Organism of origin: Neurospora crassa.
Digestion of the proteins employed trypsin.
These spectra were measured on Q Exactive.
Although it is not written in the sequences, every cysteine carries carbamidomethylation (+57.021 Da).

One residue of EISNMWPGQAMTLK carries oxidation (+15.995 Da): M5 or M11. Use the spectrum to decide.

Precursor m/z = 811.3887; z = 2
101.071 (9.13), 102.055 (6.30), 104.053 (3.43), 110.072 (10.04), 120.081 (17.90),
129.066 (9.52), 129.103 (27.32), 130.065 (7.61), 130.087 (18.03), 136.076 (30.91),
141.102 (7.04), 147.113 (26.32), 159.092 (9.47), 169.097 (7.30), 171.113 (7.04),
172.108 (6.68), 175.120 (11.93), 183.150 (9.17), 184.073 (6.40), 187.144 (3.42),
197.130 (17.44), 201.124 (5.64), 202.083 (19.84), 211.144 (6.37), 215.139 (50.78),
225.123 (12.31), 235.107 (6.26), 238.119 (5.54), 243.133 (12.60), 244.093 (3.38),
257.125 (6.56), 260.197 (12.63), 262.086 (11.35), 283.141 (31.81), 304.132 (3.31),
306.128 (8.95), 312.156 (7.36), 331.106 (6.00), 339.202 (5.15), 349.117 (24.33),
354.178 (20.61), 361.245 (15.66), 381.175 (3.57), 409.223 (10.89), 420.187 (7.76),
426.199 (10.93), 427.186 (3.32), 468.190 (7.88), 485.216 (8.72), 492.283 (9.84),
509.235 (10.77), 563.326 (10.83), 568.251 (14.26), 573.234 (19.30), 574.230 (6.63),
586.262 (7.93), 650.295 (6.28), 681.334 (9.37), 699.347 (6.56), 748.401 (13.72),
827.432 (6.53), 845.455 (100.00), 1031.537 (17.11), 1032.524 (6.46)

The ions y7 at 748.401, y8 at 845.455 and y9 at 1031.537 fit M5 and not M11. Site assignment: M5 (EISNM[+15.9949]WPGQAMTLK).

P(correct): 99%
Peak labels: y1 = 147.113, y2 = 260.197, y3 = 361.245, y4 = 492.283, y5 = 563.326, y7 = 748.401, y8 = 845.455, y9 = 1031.537, b2 = 243.133, y1-H2O = 129.103, y1-NH3 = 130.087, b2-H2O = 225.123, b3-H2O = 312.156, b4-H2O = 426.199, b4-NH3 = 427.186, b5-H2O = 573.234, a1 = 102.055, a2 = 215.139, int. SN-H2O = 184.073, int. IS = 201.124, int. SN = 202.083, int. GQA = 257.125, int. NM[+15.9949] = 262.086, int. PGQ = 283.141, int. AMT = 304.132, int. SNM[+15.9949]-H2O = 331.106, int. SNM[+15.9949] = 349.117, int. PGQA = 354.178, int. PGQAM = 485.216, int. PGQAMT = 586.262, Q immonium = 101.071, M immonium = 104.053, W immonium = 159.092